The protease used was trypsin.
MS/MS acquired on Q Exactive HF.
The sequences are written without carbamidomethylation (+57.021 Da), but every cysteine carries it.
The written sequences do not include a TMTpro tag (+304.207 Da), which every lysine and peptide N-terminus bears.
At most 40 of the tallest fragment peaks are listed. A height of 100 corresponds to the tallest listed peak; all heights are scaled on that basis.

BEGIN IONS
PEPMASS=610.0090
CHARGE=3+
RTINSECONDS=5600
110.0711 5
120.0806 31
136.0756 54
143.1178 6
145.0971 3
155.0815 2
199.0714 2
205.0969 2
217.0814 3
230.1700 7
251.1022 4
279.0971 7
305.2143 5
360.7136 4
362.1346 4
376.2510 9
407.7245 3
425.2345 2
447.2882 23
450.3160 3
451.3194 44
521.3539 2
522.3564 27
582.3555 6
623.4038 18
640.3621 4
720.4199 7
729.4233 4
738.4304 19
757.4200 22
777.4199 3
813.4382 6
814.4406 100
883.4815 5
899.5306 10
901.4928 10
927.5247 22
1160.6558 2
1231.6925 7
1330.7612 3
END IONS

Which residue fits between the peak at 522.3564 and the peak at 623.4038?
The difference is 101.0474, which corresponds to threonine (T), residue mass 101.0477.

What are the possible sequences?
AAYFGIYDTAK, 0.99

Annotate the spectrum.
120.0806 [immonium F], 136.0756 [immonium Y], 199.0714 [DT-H2O internal], 205.0969 [FG internal], 217.0814 [DT internal], 251.1022 [YD-CO internal], 279.0971 [YD internal], 305.2143 [intact tag], 360.7136 [y4-H2O++], 376.2510 [b1+], 447.2882 [b2+], 451.3194 [y1+], 522.3564 [y2+], 582.3555 [a3+], 623.4038 [y3+], 720.4199 [y4-H2O+], 729.4233 [a4+], 738.4304 [y4+], 757.4200 [b4+], 814.4406 [b5+], 883.4815 [y5-H2O+], 899.5306 [a6+], 901.4928 [y5+], 927.5247 [b6+]

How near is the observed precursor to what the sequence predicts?
Calculation gives m/z 610.0094, hence an error of -0.7 ppm.